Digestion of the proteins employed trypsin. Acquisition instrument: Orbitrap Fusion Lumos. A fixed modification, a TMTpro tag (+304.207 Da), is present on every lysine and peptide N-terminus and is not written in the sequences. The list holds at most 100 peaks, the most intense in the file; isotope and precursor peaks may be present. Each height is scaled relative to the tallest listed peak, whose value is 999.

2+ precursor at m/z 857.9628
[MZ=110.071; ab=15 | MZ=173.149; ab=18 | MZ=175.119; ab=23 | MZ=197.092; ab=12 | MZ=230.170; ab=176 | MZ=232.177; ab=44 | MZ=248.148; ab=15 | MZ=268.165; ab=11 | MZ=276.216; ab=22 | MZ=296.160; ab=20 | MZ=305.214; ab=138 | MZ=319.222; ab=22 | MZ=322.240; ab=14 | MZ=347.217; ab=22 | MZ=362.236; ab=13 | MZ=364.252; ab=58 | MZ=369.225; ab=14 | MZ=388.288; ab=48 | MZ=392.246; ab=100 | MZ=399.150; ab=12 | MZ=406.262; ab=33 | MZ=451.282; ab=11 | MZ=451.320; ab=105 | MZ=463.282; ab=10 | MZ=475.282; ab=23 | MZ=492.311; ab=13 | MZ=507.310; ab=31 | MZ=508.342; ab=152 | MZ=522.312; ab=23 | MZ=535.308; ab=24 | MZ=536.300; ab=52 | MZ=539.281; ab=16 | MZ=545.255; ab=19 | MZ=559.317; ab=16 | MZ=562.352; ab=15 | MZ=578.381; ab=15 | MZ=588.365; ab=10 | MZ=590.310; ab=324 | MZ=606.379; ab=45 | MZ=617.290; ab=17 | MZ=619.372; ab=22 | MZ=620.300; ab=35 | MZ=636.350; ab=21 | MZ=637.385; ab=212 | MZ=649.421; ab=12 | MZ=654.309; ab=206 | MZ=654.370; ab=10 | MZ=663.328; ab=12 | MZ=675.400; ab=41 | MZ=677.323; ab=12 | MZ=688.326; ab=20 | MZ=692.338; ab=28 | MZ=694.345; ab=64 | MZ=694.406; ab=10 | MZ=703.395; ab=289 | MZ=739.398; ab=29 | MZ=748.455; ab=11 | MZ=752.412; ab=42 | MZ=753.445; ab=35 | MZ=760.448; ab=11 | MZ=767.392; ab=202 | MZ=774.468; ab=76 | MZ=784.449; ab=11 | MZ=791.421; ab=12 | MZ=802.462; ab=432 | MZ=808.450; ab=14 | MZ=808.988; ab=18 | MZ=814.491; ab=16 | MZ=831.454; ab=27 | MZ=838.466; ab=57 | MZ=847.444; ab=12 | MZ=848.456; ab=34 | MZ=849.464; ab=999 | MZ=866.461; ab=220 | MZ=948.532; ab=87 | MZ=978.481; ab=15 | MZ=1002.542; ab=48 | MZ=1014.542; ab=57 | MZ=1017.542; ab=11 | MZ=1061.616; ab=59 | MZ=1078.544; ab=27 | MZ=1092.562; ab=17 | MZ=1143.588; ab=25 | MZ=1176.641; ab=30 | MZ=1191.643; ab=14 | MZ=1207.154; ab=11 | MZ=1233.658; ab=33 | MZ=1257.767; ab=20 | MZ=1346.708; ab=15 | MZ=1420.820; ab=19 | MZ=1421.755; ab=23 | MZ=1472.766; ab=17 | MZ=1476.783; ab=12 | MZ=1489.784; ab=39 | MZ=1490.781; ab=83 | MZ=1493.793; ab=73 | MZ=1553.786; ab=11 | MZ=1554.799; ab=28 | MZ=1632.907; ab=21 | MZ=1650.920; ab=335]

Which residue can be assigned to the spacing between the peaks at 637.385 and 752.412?
Observed 115.027, residue mass 115.027, matched to aspartate (D).

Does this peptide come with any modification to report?
Yes, record oxidation on M2.

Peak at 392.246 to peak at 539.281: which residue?
The interval measures 147.035 and matches methionine (M) with oxidation, residue mass 147.035.

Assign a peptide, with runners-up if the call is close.
SM(+15.99)DLVPDEGK (99%)

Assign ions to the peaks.
cleaved tag = 305.214, a1 = 364.252, b1 = 392.246, int(PDEG) = 399.150, y1 = 451.320, b2-CH4SO = 475.282, y2 = 508.342, b2 = 539.281, b3-CH4SO = 590.310, y3-H2O = 619.372, y3 = 637.385, b3 = 654.309, b4-CH4SO = 703.395, a4 = 739.398, y4 = 752.412, b4 = 767.392, b5-CH4SO = 802.462, y5-H2O = 831.454, a5 = 838.466, b5-H2O = 848.456, y5 = 849.464, b5 = 866.461, y6 = 948.532, b7-CH4SO = 1014.542, y7 = 1061.616, b7 = 1078.544, b8-CH4SO = 1143.588, y8 = 1176.641

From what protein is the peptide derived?
Partitioning defective 3 homolog B (Pard3b, Q9CSB4), residues 710 to 719.

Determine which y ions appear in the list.
y1, y2, y3, y4, y5, y6, y7 and y8.

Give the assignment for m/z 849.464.
mz=849.464; ion=y5; description=the last 5 residues (PDEGK), charge 1+